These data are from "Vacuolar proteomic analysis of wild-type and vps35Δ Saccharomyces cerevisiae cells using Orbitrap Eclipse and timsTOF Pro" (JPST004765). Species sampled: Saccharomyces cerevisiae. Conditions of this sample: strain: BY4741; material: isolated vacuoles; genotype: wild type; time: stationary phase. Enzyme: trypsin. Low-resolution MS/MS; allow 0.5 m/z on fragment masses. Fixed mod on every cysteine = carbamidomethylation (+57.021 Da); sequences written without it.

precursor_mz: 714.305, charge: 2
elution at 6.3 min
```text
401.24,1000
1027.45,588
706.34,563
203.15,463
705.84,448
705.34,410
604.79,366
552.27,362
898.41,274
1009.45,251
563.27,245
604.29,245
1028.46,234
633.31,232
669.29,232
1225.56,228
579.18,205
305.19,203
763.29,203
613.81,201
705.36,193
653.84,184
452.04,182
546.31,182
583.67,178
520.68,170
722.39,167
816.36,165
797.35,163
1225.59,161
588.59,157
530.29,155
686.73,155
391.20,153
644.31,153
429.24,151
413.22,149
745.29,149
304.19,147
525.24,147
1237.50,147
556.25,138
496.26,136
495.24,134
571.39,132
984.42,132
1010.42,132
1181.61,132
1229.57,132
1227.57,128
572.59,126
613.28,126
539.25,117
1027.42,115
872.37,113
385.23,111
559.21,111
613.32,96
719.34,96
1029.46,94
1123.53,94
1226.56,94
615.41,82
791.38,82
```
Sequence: NTDHSNQTEPTPS
Match probability: 99%
Mods: none; Elemental formula: C56H86N18O26; Intensity explained: 33%; Cleavages seen: 6 of 12; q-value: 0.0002; Source protein: Eisosome protein SEG1 (SEG1, Q04279); Protein's organism: Saccharomyces cerevisiae; Neutral mass: 1426.595 Da; Peptide ends: one end was not made by the enzyme; Stretches of unproven order: N1-N6, P12-S13
Fragment ions: y2 = 203.15; y3 = 304.19; y4 = 401.24; y5 = 530.29; b6 = 669.29; b7 = 797.35; b8 = 898.41; b9 = 1027.45; b11 = 1225.56; b9-18 = 1009.45; y6-18 or b11(2+) = 613.28; precursor-18(2+) = 705.34; b9 isotope = 1028.46